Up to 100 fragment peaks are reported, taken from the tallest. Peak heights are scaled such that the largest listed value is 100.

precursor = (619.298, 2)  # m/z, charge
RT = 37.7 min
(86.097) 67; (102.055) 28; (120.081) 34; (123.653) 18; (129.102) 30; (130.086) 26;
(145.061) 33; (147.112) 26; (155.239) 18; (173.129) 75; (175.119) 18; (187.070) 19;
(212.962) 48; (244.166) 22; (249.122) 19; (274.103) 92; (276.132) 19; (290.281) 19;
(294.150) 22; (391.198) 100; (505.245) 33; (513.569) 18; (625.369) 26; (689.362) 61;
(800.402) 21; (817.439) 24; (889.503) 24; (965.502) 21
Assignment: SGEFQALNPM[Oxidation]K
Confidence: probable
Competing matches: none
Formula: C53H84N14O18S; Bonds covered: 8 of 10; Protein's organism: Bos taurus; Neutral mass: 1236.581 Da; Residues the ladder does not order: S1-G2, A6-L7
Fragment ions: 86.097 = immonium L/I; 102.055 = immonium E; 120.081 = immonium F; 129.102 = y1-H2O; 130.086 = y1-NH3; 145.061 = b2; 147.112 = y1; 187.070 = internal-GE; 274.103 = b3; 276.132 = internal-FQ; 294.150 = y2; 391.198 = y3; 505.245 = y4; 625.369 = y6-CH4SO; 689.362 = y6; 800.402 = y7-NH3; 817.439 = y7

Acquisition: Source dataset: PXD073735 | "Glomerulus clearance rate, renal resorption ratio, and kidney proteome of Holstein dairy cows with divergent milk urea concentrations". The specimen is from Bos taurus. The proteins were cleaved with trypsin. The experiment used Q Exactive HF as its mass spectrometer.